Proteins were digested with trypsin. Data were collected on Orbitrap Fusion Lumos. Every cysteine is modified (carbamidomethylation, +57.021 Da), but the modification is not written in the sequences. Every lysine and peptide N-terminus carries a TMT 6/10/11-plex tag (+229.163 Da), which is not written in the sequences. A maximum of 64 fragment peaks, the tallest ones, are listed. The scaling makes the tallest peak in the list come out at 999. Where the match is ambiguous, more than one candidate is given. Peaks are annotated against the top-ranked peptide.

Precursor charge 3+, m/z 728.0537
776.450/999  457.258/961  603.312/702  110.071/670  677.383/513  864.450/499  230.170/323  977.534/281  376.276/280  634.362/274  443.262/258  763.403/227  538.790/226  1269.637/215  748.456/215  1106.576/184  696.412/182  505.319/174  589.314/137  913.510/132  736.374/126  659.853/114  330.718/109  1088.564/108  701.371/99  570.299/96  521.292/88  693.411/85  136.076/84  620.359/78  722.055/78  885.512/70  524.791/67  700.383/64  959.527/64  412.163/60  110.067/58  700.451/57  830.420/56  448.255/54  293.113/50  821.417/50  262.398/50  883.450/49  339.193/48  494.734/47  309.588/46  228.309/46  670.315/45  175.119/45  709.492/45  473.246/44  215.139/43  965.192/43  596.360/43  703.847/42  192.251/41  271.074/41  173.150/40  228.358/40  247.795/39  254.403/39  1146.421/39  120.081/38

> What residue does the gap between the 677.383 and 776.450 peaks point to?
That is a gap of 99.067, so it matches valine (V) (residue mass 99.068).

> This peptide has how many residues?
The peptide is 14 residues long.

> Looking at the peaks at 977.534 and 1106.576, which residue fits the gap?
The gap is 129.042, which matches glutamate (E), residue mass 129.043.

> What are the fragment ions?
- 376.276: y1
- 505.319: y2
- 634.362: y3
- 763.403: y4
- 864.450: y5
- 977.534: y6
- 1106.576: y7
- 1269.637: y8
- 703.847: y9²⁺
- 521.292: b2
- 620.359: b3
- 677.383: b4
- 776.450: b5
- 913.510: b6
- 457.258: b6²⁺
- 538.790: b7²⁺
- 603.312: b8²⁺
- 659.853: b9²⁺
- 959.527: y6-H2O
- 1088.564: y7-H2O
- 448.255: b6-H2O²⁺
- 701.371: b10-H2O²⁺
- 830.420: b12-H2O²⁺
- 748.456: a5
- 885.512: a6
- 722.055: prec-H2O³⁺
- 215.139: LT internal
- 293.113: YE internal
- 110.071: Imm-H
- 136.076: Imm-Y
- 230.170: tag ion

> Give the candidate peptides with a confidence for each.
YQVGVHYELTEEEK
Assignment confidence: 99%
Not ruled out: none close

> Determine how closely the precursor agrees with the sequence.
The error is +1.5 ppm relative to the theoretical m/z of 728.0526.

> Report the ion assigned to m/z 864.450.
The ion observed at m/z 864.450 is y5. It represents the last 5 residues (TEEEK), charge 1+.